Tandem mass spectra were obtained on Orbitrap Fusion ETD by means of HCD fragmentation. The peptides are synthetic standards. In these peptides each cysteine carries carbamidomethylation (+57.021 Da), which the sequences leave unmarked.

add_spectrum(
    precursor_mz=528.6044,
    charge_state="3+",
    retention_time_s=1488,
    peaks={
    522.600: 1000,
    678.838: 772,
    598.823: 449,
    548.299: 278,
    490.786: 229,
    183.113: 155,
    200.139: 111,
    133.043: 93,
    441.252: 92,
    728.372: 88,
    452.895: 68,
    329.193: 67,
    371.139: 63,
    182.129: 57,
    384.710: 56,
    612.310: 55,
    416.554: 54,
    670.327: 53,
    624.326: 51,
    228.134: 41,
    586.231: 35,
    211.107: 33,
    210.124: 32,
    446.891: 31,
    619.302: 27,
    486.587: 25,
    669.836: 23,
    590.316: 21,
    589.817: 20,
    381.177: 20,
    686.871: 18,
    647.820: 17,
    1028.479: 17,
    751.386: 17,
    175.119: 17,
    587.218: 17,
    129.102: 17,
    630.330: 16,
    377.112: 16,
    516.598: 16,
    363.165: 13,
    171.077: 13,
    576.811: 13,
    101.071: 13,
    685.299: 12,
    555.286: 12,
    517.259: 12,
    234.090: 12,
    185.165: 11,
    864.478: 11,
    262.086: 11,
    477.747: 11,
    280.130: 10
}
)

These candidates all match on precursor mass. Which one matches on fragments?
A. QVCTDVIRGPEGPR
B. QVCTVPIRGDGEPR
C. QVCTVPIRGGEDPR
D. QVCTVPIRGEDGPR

Result: A, QVCTDVIRGPEGPR. Ion matches (b and y): 12 for A, 7 for B, 7 for C and 8 for D.

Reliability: confident
Assignments: 101.071 a1+, 133.043 immonium C(cam), 175.119 y1+, 200.139 a2+, 210.124 b2-H2O+, 211.107 b2-NH3+, 228.134 b2+, 234.090 int CT-CO, 262.086 int CT, 329.193 y3+, 371.139 b3-NH3+, 377.112 int CTD, 381.177 int PEGP, 384.710 y7++, 441.252 y8++, 452.895 y12+++, 477.747 b8-H2O++, 490.786 y9++, 522.600 parent-H2O+++, 548.299 y10++, 555.286 y5+, 586.231 b5-H2O+, 587.218 b5-NH3+, 589.817 y11-H2O++, 590.316 y11-H2O++ iso1, 598.823 y11++, 612.310 y6+, 619.302 b11-H2O++, 647.820 b12-H2O++, 669.836 y12-H2O++, 670.327 y12-NH3++, 678.838 y12++, 685.299 b6-H2O+, 728.372 y13++, 751.386 y7-NH3+